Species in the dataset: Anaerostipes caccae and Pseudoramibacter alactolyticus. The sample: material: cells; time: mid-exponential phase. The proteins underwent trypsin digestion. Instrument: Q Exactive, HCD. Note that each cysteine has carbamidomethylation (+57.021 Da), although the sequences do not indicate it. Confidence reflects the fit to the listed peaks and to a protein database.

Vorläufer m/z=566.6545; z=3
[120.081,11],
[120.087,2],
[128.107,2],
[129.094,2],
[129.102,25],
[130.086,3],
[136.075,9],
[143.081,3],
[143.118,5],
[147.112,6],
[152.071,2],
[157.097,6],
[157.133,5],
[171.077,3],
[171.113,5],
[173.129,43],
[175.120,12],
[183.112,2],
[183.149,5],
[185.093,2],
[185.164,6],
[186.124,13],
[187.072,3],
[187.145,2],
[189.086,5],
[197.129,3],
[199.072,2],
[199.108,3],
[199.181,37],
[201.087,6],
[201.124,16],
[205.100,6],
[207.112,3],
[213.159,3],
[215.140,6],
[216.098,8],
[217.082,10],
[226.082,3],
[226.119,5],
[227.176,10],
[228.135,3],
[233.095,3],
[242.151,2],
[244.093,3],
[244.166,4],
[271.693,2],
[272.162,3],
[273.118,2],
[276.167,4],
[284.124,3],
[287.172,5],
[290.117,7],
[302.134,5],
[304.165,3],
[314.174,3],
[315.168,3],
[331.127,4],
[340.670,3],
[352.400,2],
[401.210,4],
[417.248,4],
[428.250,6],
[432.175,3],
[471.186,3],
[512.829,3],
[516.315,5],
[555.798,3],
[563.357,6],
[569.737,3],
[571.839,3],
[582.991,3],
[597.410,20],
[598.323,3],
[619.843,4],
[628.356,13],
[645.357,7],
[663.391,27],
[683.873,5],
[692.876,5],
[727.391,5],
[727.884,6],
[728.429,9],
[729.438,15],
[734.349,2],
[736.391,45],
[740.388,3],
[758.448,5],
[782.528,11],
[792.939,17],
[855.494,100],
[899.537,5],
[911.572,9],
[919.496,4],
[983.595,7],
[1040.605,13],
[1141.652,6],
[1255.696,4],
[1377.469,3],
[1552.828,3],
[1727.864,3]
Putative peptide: ILSENTGKPLEVIER
Assignment confidence: 0.99
Next best: none found
Modified residues: none
Elemental formula: C74H128N20O25
Theoretical neutral mass: 1696.9359 Da
Precursor mass error: +3.4 ppm
Intensity explained: 58%
Backbone bonds with an ion: 14 of 14
Taxon: Anaerostipes caccae
Precursor neutral mass: 1696.942 Da
Peaks accounted for: {"int(LS-CO)": 173.129, "y1": 175.120, "int(LS-H2O)": 183.112, "int(VI-CO)": 185.164, "int(GK)": 186.124, "int(SE-CO)": 189.086, "int(SE-H2O)": 199.072, "a2": 199.181, "int(LS)": 201.124, "int(VI)": 213.159, "int(NT)": 216.098, "int(SE)": 217.082, "int(EN-H2O)": 226.082, "b2": 227.176, "int(EN)": 244.093, "int(NTG)": 273.118, "int(TGK)": 287.172, "y2": 304.165, "y5-H2O(2+)": 314.174, "int(SEN)": 331.127, "y3": 417.248, "y7(2+)": 428.250, "int(SENT)": 432.175, "y4": 516.315, "y11-NH3(2+)": 619.843, "y11(2+)": 628.356, "y5": 645.357, "y12-H2O(2+)": 683.873, "y12(2+)": 692.876, "y13-H2O(2+)": 727.391, "y13-NH3(2+)": 727.884, "y13(2+)": 736.391, "y6": 758.448, "y14(2+)": 792.939, "y7": 855.494, "y8": 983.595, "y9": 1040.605, "y10": 1141.652, "y11": 1255.696}